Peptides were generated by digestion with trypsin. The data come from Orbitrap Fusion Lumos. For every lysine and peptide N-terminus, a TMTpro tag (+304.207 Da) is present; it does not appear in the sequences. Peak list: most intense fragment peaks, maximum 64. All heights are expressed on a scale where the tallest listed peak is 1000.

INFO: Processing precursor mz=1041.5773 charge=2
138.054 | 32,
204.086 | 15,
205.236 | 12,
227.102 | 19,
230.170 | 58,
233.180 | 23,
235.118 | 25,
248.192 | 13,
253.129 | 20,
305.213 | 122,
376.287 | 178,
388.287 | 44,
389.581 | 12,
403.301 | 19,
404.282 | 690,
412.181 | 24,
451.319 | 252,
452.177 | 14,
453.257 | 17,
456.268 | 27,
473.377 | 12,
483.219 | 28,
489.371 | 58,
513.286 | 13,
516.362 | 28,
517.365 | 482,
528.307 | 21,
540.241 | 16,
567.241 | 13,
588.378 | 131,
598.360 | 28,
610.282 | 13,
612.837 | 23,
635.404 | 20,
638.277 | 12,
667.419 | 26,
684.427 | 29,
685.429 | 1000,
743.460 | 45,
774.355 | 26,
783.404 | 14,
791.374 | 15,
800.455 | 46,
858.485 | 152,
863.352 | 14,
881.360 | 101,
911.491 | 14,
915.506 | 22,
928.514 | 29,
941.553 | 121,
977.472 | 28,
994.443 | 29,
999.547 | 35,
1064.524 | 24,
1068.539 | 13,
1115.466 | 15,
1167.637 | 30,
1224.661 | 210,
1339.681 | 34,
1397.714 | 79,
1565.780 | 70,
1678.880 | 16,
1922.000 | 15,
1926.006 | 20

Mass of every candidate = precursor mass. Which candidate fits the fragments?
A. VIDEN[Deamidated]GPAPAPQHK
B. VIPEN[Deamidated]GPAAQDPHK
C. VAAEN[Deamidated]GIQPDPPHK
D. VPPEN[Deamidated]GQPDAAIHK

VIPEN[Deamidated]GPAAQDPHK, choice B. Matched b and y ions: 7 for A, 18 for B, 6 for C and 5 for D.

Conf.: 0.99
Explained peaks:
y3 685.429
b1 404.282
b2 517.365
y1 451.319
y9 1224.661
a1 376.287
b5 858.485
y2 588.378
whole tag 305.213
b11 1397.714
y12 1565.780
a2 489.371
y4 800.455
b4 743.460
y6 999.547
y10 1339.681
y8 1167.637
y5 928.514
internal PAAQD 483.219
y3-H2O 667.419
internal PH 235.118
internal AQDP 412.181
y9(2+) 612.837
b6 915.506
internal PE 227.102
y13 1678.880
y5-NH3 911.491
internal PEN[Deamidated]GPA 567.241